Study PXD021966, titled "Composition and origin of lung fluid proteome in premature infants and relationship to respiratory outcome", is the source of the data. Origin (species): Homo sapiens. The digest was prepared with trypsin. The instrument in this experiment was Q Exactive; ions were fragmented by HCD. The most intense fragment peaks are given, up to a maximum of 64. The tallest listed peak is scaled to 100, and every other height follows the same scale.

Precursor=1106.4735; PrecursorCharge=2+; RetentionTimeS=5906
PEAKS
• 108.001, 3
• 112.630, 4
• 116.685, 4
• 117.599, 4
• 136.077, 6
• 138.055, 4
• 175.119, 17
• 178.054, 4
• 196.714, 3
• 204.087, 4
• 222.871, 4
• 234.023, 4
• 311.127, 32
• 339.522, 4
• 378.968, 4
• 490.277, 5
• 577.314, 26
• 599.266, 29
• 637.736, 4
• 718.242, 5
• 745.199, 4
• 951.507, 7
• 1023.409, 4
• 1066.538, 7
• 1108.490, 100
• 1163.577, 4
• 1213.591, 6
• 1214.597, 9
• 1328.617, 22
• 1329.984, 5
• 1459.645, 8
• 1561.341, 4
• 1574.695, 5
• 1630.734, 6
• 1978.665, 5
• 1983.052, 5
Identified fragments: 175.119: y1 +R, 490.277: y4 +CLV, 577.314: y5 +S, 951.507: y8 +NFI, 1066.538: y9 +D, 1213.591: y10 +F, 1328.617: y11 +D, 1459.645: y12 +M, 1630.734: y14 +GN, 136.077: Imm-Y
Ranking:
1) YSDESGNMDFDNFISCLVR - 0.99
Modified residues: none
Molecular formula: C94H138N24O34S2
Error: +3.4 ppm
Backbone bonds with an ion: 9 of 18
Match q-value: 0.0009
Measured neutral mass: 2210.932 Da